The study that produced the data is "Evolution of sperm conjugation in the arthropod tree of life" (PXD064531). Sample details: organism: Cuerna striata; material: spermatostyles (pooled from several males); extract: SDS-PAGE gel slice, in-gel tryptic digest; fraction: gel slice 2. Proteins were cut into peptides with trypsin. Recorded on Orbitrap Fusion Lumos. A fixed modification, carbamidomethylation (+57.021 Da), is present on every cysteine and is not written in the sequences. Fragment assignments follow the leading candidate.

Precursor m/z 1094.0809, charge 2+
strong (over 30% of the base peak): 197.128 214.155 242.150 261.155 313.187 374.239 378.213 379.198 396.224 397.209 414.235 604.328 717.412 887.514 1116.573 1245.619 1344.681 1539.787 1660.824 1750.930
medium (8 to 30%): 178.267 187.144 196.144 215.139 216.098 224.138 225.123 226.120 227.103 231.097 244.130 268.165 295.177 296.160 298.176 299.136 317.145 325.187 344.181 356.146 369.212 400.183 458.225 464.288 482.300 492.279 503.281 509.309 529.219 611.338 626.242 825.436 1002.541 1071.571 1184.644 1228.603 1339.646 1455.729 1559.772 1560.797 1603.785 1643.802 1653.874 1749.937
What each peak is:
187.14 → int. TI-CO
197.13 → int. TI-H2O
214.16 → a2+
215.14 → int. TI
216.10 → int. SQ
224.14 → b2-H2O+
225.12 → b2-NH3+
231.10 → int. TE
242.15 → b2+
244.13 → y2-NH3+
261.16 → y2+
295.18 → b3-H2O+
296.16 → b3-NH3+
299.14 → int. TSQ-H2O
313.19 → b3+
317.15 → int. TSQ
344.18 → int. ITE
374.24 → y3+
396.22 → b4-H2O+
397.21 → b4-NH3+
400.18 → int. NDGL
414.24 → b4+
458.23 → int. TELN
503.28 → y4+
509.31 → b5-H2O+
604.33 → y5+
611.34 → b6-NH3+
717.41 → y6+
825.44 → b8-H2O+
887.51 → y8+
1002.54 → y9+
1071.57 → b10+
1116.57 → y10+
1228.60 → y11-NH3+
1245.62 → y11+
1339.65 → b13-H2O+
1344.68 → y12+
1455.73 → y13-NH3+
1559.77 → y14+
1643.80 → y15-NH3+
1660.82 → y15+
Candidates:
#1 QLATITSQVENDGLITELNK (confidence 0.99)
Formula: C93H159N25O35
Calculated monoisotopic mass: 2186.1430 Da
Intensity explained: 68%
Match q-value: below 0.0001
Stretches of unproven order: Q1-L2, S7-Q8, G13-L14, N19-K20